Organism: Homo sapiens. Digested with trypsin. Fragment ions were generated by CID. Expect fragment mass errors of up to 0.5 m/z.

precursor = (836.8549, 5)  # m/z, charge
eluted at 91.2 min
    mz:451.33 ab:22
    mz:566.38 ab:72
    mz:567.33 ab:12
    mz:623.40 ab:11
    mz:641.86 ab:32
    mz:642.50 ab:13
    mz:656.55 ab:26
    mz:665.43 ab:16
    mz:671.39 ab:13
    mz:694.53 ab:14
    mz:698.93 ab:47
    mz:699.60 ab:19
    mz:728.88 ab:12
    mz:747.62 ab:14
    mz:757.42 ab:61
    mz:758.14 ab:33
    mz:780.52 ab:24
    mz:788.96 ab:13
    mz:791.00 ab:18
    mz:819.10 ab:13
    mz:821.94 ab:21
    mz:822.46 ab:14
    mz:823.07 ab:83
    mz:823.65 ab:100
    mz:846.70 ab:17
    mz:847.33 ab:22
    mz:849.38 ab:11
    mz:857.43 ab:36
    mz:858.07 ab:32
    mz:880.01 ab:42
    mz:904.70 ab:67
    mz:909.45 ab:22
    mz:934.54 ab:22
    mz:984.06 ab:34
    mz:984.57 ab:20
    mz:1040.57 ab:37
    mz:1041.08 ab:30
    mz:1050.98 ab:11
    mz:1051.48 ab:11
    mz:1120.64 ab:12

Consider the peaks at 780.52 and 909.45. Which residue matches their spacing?
Gap: 128.93 | Match: glutamate (E) | Residue mass: 129.04

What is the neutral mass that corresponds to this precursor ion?
Take the m/z, subtract 1.00728, multiply what remains by 5, and you get 4179.238 Da.

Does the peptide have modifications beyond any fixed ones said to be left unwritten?
Yes: a TMTpro tag on the N-terminus, a TMTpro tag on K1, carbamidomethylation on C15, a TMTpro tag on K22 and a TMTpro tag on K27.

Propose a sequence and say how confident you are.
#1 [TMTpro]-K[TMTpro]TFPTVNPSTGEVIC[Carbamidomethyl]QVAEGDK[TMTpro]EDVDK[TMTpro] - secure

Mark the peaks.
y1: 451.33
y2: 566.38
y2 iso1: 567.33
b6(2+): 641.86
y3: 665.43
y6(2+): 671.39
b7(2+): 698.93
y7(2+): 728.88
b8(2+): 747.62
y8(2+): 757.42
y4: 780.52
b9(2+): 791.00
y9(2+): 821.94
y10(2+): 857.43
y5: 909.45
b12(2+): 934.54
b13(2+): 984.06
b14(2+): 1040.57
y13(2+): 1050.98
b15(2+): 1120.64

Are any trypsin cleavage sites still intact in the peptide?
The sequence shows 2: after K1 and K22.

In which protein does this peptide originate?
Aldehyde dehydrogenase, mitochondrial (ALDH2, P05091), residues 52 to 78.